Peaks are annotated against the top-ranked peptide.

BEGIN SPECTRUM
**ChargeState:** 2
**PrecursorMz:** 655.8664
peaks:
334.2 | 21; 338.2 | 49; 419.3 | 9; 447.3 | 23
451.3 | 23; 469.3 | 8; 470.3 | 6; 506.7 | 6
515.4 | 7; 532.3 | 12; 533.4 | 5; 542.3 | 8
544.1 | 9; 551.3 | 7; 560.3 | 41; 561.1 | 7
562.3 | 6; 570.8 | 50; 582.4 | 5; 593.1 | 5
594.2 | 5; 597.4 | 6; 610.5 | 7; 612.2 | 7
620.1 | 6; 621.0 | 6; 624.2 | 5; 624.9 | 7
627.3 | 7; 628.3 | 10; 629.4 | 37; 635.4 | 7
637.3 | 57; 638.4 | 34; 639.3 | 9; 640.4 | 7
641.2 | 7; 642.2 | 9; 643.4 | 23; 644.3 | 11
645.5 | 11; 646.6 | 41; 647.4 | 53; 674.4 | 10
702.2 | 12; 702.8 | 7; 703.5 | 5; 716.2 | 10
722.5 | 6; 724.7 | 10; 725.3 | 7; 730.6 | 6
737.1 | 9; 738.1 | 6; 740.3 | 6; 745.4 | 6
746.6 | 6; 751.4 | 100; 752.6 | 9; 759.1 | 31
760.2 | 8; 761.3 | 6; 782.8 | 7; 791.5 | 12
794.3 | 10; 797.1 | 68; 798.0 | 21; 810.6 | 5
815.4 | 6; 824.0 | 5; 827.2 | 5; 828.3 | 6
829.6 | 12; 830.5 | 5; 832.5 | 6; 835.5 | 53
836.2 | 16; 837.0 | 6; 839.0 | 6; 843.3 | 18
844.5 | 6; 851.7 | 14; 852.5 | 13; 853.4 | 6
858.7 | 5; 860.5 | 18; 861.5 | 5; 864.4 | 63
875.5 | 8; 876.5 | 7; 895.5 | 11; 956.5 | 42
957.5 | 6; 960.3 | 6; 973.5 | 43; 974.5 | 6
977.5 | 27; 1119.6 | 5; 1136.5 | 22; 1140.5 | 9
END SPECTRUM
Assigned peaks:
338.2,y2
451.3,y3
637.3,y4
751.4,y5
864.4,y6
977.5,y7
1140.5,y8
570.8,y8(2+)
334.2,b3
447.3,b4
560.3,b5
674.4,b6
860.5,b7
973.5,b8
1136.5,b9
542.3,b5-H2O
1119.6,b9-NH3
419.3,a4
646.6,precursor-H2O(2+)
561.1,b5 13C
861.5,b7 13C
974.5,b8 13C
Suggested sequence: GLYLLNWIYR [0.99]
Mods: none
Formula: C65H95N15O14
Observed mass: 1309.718 Da
Order taken from the database: G1-L2

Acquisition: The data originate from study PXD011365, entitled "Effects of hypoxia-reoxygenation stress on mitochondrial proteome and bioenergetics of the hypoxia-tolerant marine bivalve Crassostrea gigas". The sample was obtained from Magallana gigas. Sample conditions: material: gill mitochondria; extract: phosphoprotein-enriched mitochondrial proteins. Peptides were generated by digestion with trypsin. Fragment m/z values are accurate only to about 0.5.